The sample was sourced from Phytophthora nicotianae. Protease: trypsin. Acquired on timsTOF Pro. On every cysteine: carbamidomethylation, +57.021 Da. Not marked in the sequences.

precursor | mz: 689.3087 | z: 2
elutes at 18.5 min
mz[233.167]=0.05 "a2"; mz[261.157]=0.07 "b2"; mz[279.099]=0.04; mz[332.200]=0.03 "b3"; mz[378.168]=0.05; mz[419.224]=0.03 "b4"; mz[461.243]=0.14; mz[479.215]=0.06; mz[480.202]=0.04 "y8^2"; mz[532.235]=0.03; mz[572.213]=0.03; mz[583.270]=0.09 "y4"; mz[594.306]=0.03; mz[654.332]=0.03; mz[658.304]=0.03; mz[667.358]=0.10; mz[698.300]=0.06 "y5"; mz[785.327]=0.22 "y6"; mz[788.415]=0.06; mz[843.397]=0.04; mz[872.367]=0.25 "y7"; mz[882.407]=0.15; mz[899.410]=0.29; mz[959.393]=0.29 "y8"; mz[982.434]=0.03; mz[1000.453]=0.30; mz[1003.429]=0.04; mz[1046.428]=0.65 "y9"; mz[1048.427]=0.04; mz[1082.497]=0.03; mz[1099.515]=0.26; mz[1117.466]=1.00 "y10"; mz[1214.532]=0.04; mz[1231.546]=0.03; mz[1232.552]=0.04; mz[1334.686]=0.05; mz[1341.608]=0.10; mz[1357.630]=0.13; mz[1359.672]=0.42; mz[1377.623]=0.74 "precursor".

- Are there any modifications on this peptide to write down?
  No reportable modification.

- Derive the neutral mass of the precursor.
  1376.603 Da, the result of (m/z minus 1.00728) times 2.

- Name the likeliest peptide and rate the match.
  FLASSSSDCTFR
Certainty: very strong

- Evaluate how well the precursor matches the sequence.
  We calculate m/z 689.3088, so the error is -0.2 ppm.

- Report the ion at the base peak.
  The identity of the m/z 1117.466 peak is y10: the last 10 residues (ASSSSDCTFR), charge 1+.

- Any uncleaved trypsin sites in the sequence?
  None present.